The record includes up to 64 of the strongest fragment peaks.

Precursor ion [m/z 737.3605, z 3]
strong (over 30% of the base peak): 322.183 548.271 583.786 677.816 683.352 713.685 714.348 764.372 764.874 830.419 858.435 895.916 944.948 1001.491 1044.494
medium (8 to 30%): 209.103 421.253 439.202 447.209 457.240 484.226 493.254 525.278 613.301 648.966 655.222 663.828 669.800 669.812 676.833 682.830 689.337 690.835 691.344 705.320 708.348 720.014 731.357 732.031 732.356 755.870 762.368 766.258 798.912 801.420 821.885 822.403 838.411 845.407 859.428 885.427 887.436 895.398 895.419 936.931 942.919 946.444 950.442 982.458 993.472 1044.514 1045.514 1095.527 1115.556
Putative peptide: AHIVFDFHQAADGIQEQQR - near certain
Modifications: none
Theoretical neutral mass: 2209.0665 Da
Explained intensity: 47%
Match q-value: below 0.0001
Protein match: Adenylosuccinate synthetase isozyme 2 (ADSS2, P30520)
Position in protein: 133-151
Organism: Homo sapiens
Measured neutral mass: 2209.060 Da
Marked peaks: 801.420 y6, 858.435 y7, 1044.514 y9, 1115.556 y10, 690.835 y12 2+, 764.372 y13 2+, 821.885 y14 2+, 895.419 y15 2+, 944.948 y16 2+, 1001.491 y17 2+, 713.685 y18 3+, 209.103 b2, 322.183 b3, 421.253 b4, 683.352 b6, 830.419 b7, 1095.527 b9, 548.271 b9 2+, 583.786 b10 2+, 676.833 b12 2+, 705.320 b13 2+, 613.301 y11-H2O 2+, 755.870 y13-NH3 2+, 731.357 parent-H2O 3+, 1045.514 y9 M+1

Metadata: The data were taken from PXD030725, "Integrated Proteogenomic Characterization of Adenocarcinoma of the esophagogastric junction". Organism: Homo sapiens. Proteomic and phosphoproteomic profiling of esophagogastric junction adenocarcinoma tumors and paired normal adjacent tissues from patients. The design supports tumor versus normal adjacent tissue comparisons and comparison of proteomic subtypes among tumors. Sample details: material: esophagogastric junction tissue. The sample was digested using trypsin. Analysis was carried out on autoflex.